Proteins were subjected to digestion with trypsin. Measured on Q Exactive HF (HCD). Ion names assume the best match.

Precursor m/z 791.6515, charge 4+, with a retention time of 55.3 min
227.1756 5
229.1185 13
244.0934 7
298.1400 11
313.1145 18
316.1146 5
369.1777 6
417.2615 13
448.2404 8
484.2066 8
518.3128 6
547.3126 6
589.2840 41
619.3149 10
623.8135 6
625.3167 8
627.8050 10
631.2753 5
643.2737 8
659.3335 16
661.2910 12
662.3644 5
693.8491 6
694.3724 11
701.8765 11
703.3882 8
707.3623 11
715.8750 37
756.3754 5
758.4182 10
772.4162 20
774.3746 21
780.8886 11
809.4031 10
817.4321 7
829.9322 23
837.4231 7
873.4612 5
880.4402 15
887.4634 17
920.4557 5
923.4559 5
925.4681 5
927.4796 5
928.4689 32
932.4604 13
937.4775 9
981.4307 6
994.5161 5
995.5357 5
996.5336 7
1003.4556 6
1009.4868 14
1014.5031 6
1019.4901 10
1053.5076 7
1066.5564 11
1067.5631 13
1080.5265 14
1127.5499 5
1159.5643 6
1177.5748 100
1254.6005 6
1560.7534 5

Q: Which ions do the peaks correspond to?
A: 1177.57 [y11], 589.28 [y11^2+], 715.88 [b13^2+], 928.47 [b17-H2O^2+], 829.93 [b15^2+], 772.42 [b14^2+], 659.33 [b12^2+], 880.44 [y8], 1080.53 [y10], 1009.49 [y9], 932.46 [b8], 417.26 [b3], 229.12 [internal ID], 298.14 [internal PAE], 694.37 [y6], 707.36 [b13-NH3^2+], 809.40 [y7], 937.48 [b17^2+], 703.39 [b6], 448.24 [y4], 484.21 [internal PAEAD], 625.32 [b17^3+], 817.43 [b7], 244.09 [internal DQ], 623.81 [b11^2+], 547.31 [y5], 1159.56 [y11-H2O], 518.31 [b4], 369.18 [internal PAEA], 227.18 [internal II], 316.11 [internal EAD], 631.28 [internal PAEADF]

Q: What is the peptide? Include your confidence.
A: RFITANNDKGEAIIDQSIPAEADFVETAK
Certainty: 0.99

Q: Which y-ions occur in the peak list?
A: y4, y5, y6, y7, y8, y9, y10 and y11.

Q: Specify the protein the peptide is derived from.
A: Cupin type-2 domain-containing protein (BJF96_g8926, A0AA44WE36), residues 12 to 40 (shared; other genes: 1).

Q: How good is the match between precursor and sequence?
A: Theoretical m/z 791.6531; mass error -2.0 ppm.